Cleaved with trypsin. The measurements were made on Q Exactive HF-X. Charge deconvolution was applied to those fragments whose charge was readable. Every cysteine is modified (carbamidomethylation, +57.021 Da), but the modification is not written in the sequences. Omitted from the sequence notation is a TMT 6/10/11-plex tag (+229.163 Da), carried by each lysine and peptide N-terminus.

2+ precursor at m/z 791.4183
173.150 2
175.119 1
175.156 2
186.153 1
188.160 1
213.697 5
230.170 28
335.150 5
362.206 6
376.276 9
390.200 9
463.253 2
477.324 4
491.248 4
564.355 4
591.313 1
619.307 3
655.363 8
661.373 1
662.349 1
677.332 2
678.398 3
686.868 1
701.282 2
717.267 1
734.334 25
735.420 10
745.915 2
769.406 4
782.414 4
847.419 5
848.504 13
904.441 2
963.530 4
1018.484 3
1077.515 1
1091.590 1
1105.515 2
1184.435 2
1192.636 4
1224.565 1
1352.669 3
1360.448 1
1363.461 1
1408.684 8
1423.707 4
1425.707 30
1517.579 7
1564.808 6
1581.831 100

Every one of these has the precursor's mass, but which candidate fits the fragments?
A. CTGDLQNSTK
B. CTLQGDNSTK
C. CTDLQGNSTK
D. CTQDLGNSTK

Which one? D, CTQDLGNSTK.

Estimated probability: 99%
Fragment ions: 230.170 intact tag; 362.206 a1; 376.276 y1; 390.200 b1; 463.253 a2; 477.324 y2; 491.248 b2; 564.355 y3; 591.313 a3; 619.307 b3; 661.373 y4-NH3; 678.398 y4; 734.334 b4; 735.420 y5; 782.414 parent-H2O(2+); 847.419 b5; 848.504 y6; 904.441 b6; 963.530 y7; 1018.484 b7; 1077.515 a8; 1091.590 y8; 1105.515 b8; 1192.636 y9; 1581.831 parent